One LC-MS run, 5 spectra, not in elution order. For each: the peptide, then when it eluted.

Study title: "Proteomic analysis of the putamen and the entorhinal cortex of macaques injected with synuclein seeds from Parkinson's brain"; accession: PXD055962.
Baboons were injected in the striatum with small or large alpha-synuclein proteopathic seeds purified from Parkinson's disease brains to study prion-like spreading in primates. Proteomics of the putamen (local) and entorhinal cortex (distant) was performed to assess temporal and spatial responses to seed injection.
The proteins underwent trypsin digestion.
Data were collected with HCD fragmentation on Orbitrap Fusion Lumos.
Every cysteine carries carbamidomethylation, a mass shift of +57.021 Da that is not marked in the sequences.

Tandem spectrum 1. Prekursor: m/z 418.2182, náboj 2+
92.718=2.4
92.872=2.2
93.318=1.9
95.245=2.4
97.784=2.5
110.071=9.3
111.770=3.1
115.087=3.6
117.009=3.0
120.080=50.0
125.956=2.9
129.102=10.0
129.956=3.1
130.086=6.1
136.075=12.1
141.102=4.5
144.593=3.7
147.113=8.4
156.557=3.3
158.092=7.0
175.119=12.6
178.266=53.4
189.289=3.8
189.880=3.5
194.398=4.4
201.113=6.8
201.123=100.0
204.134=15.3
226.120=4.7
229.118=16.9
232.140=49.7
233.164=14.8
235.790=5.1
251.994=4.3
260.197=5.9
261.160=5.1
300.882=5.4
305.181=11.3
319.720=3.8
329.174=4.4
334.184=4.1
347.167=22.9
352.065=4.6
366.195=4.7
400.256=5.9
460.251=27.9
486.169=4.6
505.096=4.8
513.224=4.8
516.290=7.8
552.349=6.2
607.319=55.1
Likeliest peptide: DLFIDGR - 99%
Ions assigned: 120.08 -> Imm-F, 158.09 -> y1-NH3+, 175.12 -> y1+, 201.12 -> a2+, 229.12 -> b2+, 232.14 -> y2+, 233.16 -> internal-LF-CO, 261.16 -> internal-LF, 347.17 -> y3+, 460.25 -> y4+, 607.32 -> y5+
Recorded at 50.0 min

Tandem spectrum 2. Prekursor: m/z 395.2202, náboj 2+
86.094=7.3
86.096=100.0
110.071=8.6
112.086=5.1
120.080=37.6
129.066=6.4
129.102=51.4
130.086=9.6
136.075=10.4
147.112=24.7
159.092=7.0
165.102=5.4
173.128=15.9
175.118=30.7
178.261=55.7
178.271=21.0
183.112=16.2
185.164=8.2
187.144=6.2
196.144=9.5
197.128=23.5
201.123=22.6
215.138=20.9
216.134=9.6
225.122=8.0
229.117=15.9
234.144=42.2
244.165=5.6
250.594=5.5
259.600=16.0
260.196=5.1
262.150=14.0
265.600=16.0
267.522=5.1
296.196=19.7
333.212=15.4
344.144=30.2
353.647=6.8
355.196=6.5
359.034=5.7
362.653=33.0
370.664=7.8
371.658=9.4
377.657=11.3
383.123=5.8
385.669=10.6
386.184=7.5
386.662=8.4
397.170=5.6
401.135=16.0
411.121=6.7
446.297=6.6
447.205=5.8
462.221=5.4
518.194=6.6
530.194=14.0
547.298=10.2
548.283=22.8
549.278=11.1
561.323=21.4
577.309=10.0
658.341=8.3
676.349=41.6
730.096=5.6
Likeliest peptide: LDDLVSK - 99%
Ions assigned: 86.10 -> Imm-L/I, 129.10 -> y1-H2O+, 130.09 -> y1-NH3+, 147.11 -> y1+, 201.12 -> a2+, 215.14 -> y4-NH3++, 216.13 -> y2-H2O+, 229.12 -> b2+, 234.14 -> y2+, 333.21 -> y3+, 344.14 -> b3+, 446.30 -> y4+, 561.32 -> y5+, 658.34 -> y6-H2O+, 676.35 -> y6+
Recorded at 29.3 min

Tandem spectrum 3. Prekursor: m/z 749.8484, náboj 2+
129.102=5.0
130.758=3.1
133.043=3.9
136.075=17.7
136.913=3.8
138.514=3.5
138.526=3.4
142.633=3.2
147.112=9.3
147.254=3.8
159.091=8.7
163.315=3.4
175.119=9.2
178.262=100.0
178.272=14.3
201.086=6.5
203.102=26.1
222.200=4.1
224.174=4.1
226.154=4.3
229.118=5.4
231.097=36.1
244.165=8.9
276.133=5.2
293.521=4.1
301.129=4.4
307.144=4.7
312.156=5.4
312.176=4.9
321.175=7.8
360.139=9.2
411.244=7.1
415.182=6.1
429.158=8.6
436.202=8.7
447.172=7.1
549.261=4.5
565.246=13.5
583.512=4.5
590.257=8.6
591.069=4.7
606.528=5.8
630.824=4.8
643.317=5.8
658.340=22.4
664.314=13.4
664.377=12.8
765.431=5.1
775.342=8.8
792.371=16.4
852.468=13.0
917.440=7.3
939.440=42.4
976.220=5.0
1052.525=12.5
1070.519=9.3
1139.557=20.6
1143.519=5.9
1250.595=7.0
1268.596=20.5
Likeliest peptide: TEESLFQVEDSSK - 99%
Ions assigned: 129.10 -> y1-H2O+, 147.11 -> y1+, 203.10 -> a2+, 229.12 -> internal-VE, 231.10 -> b2+, 276.13 -> internal-FQ, 321.18 -> y3+, 360.14 -> b3+, 429.16 -> b4-H2O+, 436.20 -> y4+, 447.17 -> b4+, 565.25 -> y5+, 664.31 -> y6+, 775.34 -> y7-NH3+, 792.37 -> y7+, 939.44 -> y8+, 1052.53 -> y9+, 1139.56 -> y10+, 1250.60 -> y11-H2O+, 1268.60 -> y11+
Recorded at 47.1 min

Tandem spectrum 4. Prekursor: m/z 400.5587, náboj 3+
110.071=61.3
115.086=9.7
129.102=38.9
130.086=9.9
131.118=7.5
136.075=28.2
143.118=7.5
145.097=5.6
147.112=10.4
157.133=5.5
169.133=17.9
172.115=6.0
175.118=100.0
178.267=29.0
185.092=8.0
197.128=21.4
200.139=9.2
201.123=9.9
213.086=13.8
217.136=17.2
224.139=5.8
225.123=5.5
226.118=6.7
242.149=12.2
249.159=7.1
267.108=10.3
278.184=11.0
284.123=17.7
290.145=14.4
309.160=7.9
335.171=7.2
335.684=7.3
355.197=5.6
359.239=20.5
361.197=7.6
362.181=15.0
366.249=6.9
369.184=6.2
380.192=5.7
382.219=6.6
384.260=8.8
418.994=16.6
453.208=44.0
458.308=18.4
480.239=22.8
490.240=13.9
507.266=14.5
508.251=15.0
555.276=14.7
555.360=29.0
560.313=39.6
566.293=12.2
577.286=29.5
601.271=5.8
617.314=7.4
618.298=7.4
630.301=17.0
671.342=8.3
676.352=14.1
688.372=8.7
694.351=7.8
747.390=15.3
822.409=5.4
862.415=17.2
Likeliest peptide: HELQHPVIAR - 99%
Ions assigned: 110.07 -> Imm-H, 175.12 -> y1+, 267.11 -> b2+, 278.18 -> y5++, 359.24 -> y3+, 362.18 -> b3-H2O+, 380.19 -> b3+, 458.31 -> y4+, 490.24 -> b4-H2O+, 508.25 -> b4+, 555.36 -> y5+
Probable co-eluting peptide: QIHQQLYDR [z=3] - 242.15 -> b2+, 290.15 -> y2+, 453.21 -> y3+, 507.27 -> b4+, 566.29 -> y4+, 694.35 -> y5+, 822.41 -> y6+
Recorded at 21.9 min

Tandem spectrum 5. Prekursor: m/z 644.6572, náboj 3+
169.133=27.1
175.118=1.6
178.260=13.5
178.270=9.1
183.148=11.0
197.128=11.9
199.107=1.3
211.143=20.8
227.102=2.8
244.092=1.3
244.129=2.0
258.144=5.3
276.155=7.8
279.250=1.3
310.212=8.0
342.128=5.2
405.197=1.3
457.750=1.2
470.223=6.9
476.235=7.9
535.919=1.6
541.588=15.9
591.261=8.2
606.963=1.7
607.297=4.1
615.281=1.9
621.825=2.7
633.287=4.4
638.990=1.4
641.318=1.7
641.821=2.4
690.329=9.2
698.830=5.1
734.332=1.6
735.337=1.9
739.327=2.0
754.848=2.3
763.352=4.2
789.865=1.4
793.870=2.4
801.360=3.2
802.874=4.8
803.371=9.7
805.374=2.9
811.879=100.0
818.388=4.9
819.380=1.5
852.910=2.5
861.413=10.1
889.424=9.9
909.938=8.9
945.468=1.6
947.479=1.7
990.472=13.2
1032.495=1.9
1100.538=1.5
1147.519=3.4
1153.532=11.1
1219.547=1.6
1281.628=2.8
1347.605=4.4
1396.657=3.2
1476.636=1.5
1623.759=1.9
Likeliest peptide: IPVPEDKYTAQVDAEEK - 99%
Ions assigned: 169.13 -> internal-PV-CO, 183.15 -> a2+, 197.13 -> internal-PV, 199.11 -> internal-PE-CO, 211.14 -> b2+, 227.10 -> internal-PE, 244.13 -> internal-DK, 258.14 -> y2-H2O+, 276.16 -> y2+, 310.21 -> b3+, 342.13 -> internal-PED, 405.20 -> y3+, 470.22 -> internal-PEDK, 476.24 -> y4+, 541.59 -> y14+++, 591.26 -> y5+, 606.96 -> y16+++, 621.83 -> b11++, 633.29 -> internal-PEDKY, 641.32 -> y11++, 641.82 -> y11++ 13C, 690.33 -> y6+, 698.83 -> y12++, 734.33 -> internal-PEDKYT, 763.35 -> y13++, 801.36 -> y7-NH3+, 802.87 -> y14-H2O++, 803.37 -> y14-NH3++, 811.88 -> y14++, 818.39 -> y7+, 861.41 -> y15++, 889.42 -> y8+, 909.94 -> y16++, 990.47 -> y9+, 1153.53 -> y10+, 1281.63 -> y11+, 1396.66 -> y12+
Recorded at 40.5 min